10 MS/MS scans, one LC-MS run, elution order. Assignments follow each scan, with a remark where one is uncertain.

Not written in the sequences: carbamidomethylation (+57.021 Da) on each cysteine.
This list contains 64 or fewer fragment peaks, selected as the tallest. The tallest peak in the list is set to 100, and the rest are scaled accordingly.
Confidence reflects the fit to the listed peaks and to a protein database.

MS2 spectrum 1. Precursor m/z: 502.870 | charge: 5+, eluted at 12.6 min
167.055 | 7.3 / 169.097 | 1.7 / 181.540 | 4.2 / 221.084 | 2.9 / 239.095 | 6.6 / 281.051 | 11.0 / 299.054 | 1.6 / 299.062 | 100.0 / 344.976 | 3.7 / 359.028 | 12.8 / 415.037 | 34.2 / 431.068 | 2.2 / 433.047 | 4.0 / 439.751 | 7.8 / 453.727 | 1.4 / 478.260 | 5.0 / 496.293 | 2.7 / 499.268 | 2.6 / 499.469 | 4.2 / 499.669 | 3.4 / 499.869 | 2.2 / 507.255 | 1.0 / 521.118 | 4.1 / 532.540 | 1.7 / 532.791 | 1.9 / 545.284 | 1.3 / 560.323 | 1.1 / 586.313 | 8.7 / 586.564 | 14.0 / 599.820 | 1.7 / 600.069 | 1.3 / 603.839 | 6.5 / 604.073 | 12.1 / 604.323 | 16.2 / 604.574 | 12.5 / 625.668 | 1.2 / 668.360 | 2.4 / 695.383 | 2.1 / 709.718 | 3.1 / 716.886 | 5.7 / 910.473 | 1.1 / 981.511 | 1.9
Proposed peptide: PASQPRPESKPESQIPPQRPQR (0.90)
Formula: C107H176N36O34
Monoisotopic mass: 2509.3150 Da
Explained intensity: 15%
Protein match: Ras GTPase-activating protein-binding protein 1 (G3BP1, Q13283)
Order not shown by the fragments: P1-A2, S3-Q4, P5-K10, P16-R22
Annotation: y7^2 = 439.751, y8^2 = 496.293, y9^2 = 560.323, y10^2 = 603.839, y11^2 = 668.360, y12^2 = 716.886, y12^3 = 478.260, y18^3 = 709.718, b2 = 169.097, b14^3 = 507.255, precursor-H2O^5 = 499.268, precursor-NH3^5 = 499.469, precursor-NH3^5 isotope = 499.669, precursor-NH3^5 2nd isotope = 499.869

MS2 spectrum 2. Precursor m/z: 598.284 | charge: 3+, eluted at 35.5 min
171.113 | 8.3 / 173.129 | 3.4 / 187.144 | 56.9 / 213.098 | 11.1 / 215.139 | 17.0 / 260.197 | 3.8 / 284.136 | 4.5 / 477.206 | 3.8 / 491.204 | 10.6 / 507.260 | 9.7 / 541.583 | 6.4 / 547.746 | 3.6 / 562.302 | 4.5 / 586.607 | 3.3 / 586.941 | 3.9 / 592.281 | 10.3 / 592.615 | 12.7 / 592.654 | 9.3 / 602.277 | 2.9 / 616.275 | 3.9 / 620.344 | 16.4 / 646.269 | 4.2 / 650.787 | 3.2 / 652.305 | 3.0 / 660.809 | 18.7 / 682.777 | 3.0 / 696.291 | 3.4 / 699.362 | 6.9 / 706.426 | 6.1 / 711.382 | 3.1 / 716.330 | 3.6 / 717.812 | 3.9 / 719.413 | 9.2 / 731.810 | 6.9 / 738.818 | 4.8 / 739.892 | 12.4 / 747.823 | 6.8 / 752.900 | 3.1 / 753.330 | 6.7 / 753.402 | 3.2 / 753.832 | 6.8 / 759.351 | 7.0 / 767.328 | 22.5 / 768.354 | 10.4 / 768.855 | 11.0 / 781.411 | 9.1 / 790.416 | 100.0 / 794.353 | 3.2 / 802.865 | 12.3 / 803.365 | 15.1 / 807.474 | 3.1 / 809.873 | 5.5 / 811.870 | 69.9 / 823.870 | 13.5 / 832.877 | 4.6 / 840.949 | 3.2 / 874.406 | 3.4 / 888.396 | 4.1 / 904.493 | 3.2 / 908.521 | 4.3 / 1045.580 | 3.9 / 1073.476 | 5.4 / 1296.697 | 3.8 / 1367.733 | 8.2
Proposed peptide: GISSQPFPELHCAALK, carrying a calcium ion in place of two protons (+37.947 Da) at an undetermined site (0.90)
Protein match: 26S proteasome non-ATPase regulatory subunit 5 (PSMD5, Q16401)
Annotation: y2 = 260.197, y5 = 562.302, y6 = 699.362, y11^2 = 660.809, y13^2 = 768.354, y14^2 = 811.870, y14^3 = 541.583, b2 = 171.113, b11^2 = 616.275, b12^2 = 696.291, b13^2 = 731.810, b14^2 = 767.328, b15^2 = 823.870, y12-NH3^2 = 716.330, y13-H2O^2 = 759.351, y14-H2O^2 = 802.865, precursor-H2O^3 = 592.281, precursor-H2O^3 isotope = 592.615, y13^2 isotope = 768.855, y14-H2O^2 isotope = 803.365

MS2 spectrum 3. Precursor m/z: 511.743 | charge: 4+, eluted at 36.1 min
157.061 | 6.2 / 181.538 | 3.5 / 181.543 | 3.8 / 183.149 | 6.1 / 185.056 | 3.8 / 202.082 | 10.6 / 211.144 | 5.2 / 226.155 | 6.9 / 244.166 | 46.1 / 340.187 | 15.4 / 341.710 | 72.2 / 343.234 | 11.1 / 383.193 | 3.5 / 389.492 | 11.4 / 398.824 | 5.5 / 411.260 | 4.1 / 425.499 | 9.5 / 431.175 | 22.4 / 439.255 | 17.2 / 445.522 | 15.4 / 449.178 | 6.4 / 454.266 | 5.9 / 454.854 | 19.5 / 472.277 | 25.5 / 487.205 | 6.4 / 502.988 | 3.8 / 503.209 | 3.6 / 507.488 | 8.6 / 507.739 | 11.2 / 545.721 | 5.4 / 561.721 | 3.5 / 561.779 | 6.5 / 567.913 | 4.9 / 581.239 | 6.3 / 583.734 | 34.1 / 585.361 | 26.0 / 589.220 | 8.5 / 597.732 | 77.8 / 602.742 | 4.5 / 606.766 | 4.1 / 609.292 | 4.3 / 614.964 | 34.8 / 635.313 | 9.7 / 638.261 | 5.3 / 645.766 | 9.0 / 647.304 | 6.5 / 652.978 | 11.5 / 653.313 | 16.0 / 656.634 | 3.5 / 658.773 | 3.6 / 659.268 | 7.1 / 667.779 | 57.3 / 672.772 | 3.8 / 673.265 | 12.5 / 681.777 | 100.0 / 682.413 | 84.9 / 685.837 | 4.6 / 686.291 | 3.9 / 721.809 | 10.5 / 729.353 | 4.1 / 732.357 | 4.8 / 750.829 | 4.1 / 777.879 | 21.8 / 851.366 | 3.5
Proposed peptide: unidentified

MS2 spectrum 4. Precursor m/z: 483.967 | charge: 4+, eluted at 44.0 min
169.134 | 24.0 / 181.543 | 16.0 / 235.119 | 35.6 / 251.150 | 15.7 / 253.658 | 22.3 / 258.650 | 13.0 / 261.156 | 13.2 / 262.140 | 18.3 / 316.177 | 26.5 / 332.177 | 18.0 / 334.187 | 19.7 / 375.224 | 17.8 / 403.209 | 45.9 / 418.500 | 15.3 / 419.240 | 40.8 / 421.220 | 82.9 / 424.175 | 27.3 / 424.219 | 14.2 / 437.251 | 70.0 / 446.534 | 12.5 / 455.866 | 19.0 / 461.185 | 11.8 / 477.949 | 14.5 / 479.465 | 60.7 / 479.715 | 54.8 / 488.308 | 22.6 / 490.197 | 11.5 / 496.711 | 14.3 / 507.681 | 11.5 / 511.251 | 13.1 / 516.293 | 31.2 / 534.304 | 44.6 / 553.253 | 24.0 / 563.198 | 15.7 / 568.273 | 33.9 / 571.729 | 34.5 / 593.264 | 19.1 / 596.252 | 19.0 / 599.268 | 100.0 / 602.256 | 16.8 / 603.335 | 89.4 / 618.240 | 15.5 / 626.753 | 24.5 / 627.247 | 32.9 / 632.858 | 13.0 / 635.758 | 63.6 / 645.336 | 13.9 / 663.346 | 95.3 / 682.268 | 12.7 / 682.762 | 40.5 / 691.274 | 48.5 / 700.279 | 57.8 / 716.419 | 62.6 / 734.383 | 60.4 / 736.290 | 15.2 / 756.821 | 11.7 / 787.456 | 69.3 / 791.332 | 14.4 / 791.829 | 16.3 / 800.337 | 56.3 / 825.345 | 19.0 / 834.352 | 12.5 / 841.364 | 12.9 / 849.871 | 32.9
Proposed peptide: HPVSLEQYLMEGSYNK, carrying a calcium ion in place of two protons (+37.947 Da) at an undetermined site (0.90)
Protein match: 26S proteasome non-ATPase regulatory subunit 8 (PSMD8, P48556)
Annotation: y2 = 261.156, y3 = 424.219, y4 = 511.251, y5 = 568.273, y8^2 = 490.197, y9^2 = 571.729, y10^2 = 635.758, y11^2 = 700.279, y12^2 = 756.821, y13^2 = 800.337, y14^2 = 849.871, b2 = 235.119, b3 = 334.187, b4 = 421.220, b5 = 534.304, b6 = 663.346, b6^2 = 332.177, y10-H2O^2 = 626.753, y10-NH3^2 = 627.247, y11-H2O^2 = 691.274, y13-H2O^2 = 791.332, y13-NH3^2 = 791.829, y14-NH3^2 = 841.364, b3-H2O = 316.177, b4-H2O = 403.209, b5-H2O = 516.293, b5-H2O^2 = 258.650, b6-H2O = 645.336, precursor-H2O^4 = 479.465, precursor-NH3^4 = 479.715

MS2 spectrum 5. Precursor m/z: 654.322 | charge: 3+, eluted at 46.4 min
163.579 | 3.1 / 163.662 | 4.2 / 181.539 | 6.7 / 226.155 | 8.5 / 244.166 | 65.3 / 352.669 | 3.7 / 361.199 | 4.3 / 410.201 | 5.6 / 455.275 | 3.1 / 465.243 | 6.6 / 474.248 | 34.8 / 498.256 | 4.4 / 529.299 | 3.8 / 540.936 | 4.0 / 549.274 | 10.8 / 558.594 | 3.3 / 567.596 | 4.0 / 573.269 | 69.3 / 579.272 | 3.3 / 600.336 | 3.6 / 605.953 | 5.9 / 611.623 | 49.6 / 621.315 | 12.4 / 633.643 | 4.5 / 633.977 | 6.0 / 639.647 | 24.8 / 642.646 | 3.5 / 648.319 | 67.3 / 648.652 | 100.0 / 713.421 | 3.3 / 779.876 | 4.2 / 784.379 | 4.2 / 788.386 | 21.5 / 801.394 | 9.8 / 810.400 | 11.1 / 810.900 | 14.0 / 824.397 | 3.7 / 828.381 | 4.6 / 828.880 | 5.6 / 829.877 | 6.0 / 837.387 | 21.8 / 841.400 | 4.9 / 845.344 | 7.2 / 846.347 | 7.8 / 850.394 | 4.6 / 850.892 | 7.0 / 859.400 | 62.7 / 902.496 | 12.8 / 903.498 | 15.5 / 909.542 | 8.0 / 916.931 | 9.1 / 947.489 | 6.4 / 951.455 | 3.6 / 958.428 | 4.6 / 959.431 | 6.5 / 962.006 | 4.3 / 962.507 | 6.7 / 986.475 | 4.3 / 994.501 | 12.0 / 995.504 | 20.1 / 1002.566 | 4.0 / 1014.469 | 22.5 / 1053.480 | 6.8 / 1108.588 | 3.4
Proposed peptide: RFGPYYTEPVIAGLDPK plus a calcium ion in place of two protons (+37.947 Da), site not determined (0.90)
Protein match: Proteasome subunit beta type-3 (PSMB3, P49720)
Annotation: y2 = 244.166, y5 = 529.299, y6 = 600.336, y7 = 713.421, y9 = 909.542, y9^2 = 455.275, b3 = 361.199, b5 = 621.315, b6 = 784.379, b15^2 = 859.400, y2-H2O = 226.155, b15-H2O^2 = 850.394, b15-NH3^2 = 850.892, precursor-H2O^3 = 648.319, precursor-NH3^3 = 648.652

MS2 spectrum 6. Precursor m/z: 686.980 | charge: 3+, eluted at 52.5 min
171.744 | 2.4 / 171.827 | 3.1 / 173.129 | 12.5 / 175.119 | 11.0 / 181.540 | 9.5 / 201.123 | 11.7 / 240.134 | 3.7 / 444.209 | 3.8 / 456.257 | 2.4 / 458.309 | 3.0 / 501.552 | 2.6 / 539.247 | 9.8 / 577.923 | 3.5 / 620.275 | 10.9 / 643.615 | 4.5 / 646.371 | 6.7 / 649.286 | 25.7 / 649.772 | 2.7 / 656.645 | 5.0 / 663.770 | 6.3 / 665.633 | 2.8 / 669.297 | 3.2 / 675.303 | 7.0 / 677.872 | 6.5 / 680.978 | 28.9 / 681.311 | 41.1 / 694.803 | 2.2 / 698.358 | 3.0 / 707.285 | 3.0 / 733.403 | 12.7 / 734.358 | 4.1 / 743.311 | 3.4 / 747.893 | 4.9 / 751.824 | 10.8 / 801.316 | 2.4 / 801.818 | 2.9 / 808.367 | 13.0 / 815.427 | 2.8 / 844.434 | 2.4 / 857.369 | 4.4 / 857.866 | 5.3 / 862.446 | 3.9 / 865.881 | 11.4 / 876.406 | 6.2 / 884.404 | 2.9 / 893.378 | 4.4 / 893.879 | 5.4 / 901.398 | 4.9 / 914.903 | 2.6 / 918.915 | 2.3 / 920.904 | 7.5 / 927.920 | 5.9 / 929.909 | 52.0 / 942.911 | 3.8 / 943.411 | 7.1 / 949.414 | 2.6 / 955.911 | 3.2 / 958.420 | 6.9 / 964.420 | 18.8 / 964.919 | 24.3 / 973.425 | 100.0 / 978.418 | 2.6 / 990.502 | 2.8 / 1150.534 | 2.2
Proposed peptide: unassigned

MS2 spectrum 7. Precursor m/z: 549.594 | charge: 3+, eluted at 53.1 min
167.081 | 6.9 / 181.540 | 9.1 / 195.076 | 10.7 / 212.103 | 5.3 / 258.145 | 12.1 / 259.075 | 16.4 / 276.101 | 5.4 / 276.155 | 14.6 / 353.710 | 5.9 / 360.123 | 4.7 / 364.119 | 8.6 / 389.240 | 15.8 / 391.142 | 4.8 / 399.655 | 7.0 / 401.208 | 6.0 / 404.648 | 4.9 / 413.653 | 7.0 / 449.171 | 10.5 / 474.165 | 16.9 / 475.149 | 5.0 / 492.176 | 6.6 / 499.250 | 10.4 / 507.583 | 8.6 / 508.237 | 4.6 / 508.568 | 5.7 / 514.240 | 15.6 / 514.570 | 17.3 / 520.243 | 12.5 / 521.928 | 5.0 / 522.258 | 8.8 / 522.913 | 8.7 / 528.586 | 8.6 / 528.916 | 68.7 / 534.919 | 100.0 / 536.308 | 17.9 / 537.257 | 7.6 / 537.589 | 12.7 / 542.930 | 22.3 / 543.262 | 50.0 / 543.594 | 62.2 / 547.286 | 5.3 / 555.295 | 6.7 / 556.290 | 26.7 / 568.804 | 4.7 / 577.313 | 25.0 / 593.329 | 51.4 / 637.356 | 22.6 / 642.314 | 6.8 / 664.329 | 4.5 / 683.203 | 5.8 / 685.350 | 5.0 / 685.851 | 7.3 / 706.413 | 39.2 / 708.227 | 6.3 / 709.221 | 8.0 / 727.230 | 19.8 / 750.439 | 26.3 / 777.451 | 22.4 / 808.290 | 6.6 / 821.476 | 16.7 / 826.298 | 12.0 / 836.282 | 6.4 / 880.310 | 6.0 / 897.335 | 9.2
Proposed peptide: QM(ox)TDPNVALTFLEK, carrying an aluminium ion in place of three protons (+23.958 Da) at an undetermined site (0.90)
Protein match: 26S proteasome non-ATPase regulatory subunit 13 (PSMD13, Q9UNM6)
Annotation: y2 = 276.155, y3 = 389.240, y4 = 536.308, y5 = 637.356, y6 = 750.439, y7 = 821.476, b2 = 276.101, b6 = 727.230, b7 = 826.298, b8 = 897.335, y2-H2O = 258.145, b2-CH4SO = 212.103, b2-NH3 = 259.075, b3-NH3 = 360.123, b6-H2O = 709.221, b7-H2O = 808.290, b8-NH3 = 880.310, precursor-H2O^3 = 543.594

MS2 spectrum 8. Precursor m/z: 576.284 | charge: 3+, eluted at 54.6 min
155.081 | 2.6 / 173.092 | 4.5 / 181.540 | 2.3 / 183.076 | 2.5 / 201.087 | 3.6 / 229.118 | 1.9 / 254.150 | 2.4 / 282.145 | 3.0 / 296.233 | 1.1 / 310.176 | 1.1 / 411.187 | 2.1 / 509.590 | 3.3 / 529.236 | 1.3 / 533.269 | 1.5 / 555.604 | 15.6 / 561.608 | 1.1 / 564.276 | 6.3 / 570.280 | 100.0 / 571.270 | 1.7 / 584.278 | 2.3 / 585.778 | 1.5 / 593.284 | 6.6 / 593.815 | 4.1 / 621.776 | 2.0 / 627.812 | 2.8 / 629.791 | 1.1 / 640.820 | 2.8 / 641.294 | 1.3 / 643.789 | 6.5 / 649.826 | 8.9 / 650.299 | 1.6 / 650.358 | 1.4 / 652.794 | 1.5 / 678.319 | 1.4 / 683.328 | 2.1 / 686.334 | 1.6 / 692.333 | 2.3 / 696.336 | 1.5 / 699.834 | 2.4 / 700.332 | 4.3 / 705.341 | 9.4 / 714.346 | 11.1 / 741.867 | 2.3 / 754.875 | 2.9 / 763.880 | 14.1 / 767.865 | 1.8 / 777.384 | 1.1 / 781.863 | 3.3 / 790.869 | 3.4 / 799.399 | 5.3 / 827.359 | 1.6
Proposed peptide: no confident match

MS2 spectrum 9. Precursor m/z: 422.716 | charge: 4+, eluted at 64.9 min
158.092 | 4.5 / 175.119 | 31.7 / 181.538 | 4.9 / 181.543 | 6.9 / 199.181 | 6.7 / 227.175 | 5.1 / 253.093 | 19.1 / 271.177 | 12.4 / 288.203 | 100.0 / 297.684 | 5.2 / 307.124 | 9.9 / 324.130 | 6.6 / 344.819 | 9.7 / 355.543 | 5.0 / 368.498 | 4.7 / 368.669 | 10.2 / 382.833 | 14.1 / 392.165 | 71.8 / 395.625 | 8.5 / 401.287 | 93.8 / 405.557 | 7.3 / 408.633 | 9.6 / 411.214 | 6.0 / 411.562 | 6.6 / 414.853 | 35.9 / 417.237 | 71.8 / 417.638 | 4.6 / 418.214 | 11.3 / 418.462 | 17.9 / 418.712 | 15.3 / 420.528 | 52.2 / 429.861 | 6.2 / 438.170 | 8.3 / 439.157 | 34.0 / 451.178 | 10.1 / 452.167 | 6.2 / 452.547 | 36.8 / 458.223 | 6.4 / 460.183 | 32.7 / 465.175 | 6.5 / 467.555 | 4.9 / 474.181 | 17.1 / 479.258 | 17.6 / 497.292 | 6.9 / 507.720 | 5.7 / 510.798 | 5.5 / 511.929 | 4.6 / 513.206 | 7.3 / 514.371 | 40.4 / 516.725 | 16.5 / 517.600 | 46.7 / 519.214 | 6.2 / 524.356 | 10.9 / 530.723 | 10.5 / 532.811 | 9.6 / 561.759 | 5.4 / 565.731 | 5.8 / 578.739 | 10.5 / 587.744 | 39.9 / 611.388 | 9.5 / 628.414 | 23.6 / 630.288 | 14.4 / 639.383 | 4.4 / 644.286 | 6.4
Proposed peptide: none found

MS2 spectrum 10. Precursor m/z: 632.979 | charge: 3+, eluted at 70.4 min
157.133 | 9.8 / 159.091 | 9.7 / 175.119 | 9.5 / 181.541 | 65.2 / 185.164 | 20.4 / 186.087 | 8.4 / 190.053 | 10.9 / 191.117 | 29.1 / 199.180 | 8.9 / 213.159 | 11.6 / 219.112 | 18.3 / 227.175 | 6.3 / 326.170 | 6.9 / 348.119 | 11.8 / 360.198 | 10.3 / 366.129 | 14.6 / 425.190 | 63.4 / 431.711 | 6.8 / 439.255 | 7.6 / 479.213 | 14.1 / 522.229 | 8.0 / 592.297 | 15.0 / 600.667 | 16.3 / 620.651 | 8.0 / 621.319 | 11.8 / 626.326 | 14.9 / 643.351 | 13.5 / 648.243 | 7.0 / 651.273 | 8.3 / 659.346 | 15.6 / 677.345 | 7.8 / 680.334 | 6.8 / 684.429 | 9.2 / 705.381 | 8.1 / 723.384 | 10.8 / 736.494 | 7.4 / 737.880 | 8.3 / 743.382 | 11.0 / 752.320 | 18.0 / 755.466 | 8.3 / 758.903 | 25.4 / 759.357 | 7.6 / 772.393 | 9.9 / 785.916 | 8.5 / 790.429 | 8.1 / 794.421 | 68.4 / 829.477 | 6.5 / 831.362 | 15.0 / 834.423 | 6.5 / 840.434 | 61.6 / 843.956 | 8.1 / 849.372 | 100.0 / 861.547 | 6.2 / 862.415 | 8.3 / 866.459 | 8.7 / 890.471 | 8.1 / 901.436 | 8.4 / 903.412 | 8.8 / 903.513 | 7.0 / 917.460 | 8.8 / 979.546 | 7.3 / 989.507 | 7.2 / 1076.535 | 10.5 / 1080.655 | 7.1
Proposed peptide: DSYLILETLPTEYD(-h2o)SR (0.60); DSYLILETLPTEYDS(-h2o)R (0.25); anything else (0.15)
Protein match: 26S proteasome regulatory subunit 6A (PSMC3, P17980)
Annotation for the first candidate: y1 = 175.119, y4 = 522.229, y5 = 651.273, y6 = 752.320, y7 = 849.372, y7^2 = 425.190, b3 = 366.129, b4 = 479.213, b5 = 592.297, b6 = 705.381, b7 = 834.423, y7-H2O = 831.362, b3-H2O = 348.119, b8-H2O = 917.460

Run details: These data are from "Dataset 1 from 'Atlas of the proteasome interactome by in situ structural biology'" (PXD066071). Source species: Homo sapiens. In situ photo-crosslinking (SDA, UV) of HCT116 cells with a tagged proteasome subunit, followed by pull-down and crosslinking mass spectrometry to map proteasome interactions. These runs are size-exclusion fractions of enriched crosslinked peptides from the 26S proteasome, measured with a BoxCar method. Cells crosslinked with SDA and UV, streptavidin pull-down, TEV elution, digestion; peptides fractionated by size exclusion (Superdex 30) then SCX; Orbitrap Eclipse, BoxCar acquisition, optional FAIMS. Cleavage enzyme: trypsin. Instrument = Orbitrap Eclipse.